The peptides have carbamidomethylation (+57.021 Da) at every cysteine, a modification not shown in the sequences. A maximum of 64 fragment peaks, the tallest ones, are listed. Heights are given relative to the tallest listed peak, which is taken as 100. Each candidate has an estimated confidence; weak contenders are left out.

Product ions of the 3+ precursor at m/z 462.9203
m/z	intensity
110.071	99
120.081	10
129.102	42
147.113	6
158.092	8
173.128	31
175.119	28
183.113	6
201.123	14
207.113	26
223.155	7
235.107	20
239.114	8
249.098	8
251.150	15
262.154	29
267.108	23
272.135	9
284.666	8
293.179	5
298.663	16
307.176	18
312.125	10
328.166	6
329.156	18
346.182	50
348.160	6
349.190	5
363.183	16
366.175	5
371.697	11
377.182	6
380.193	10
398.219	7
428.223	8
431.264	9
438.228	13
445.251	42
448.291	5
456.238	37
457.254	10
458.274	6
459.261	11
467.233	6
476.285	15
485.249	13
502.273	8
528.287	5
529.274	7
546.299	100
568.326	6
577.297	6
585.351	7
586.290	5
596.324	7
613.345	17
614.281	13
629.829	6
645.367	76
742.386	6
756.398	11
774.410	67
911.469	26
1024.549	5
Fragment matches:
ion	m/z
y1 +R	175.119
y3 +GN	346.182
y4 +V	445.251
y5 +T	546.299
y6 +V	645.367
y7 +E	774.410
y8 +H	911.469
y8^2	456.238
y9 +L	1024.549
y11^2 +SF	629.829
b4	476.285
b5 +H	613.345
b5^2	307.176
b6 +E	742.386
b6^2	371.697
y1-17	158.092
y2-17	272.135
y3-17	329.156
y4-17	428.223
y5-18	528.287
y5-17	529.274
y7-18	756.398
b4-18	458.274
b4-17	459.261
b5-17	596.324
b5-17^2	298.663
b6-17^2	363.183
a4	448.291
a5	585.351
VT-28 internal	173.128
VT-18 internal	183.113
VT internal	201.123
SF-28 internal	207.113
LH-28 internal	223.155
SF internal	235.107
HE-28 internal	239.114
HE-18 internal	249.098
LH internal	251.150
HE internal	267.108
HEV internal	366.175
LHE internal	380.193
FLH internal	398.219
SFLH internal	485.249
H immonium	110.071
F immonium	120.081
Top candidate: KSFLHEVTVGNR
Confidence: very high
Share of listed intensity explained: 83% | Observed mass: 1385.739 Da | Stretches of unproven order: S2-F3, G10-N11

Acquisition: The sample: run type: standard. The technique used to fragment the peptides was HCD. Sample: chemically synthesised peptides.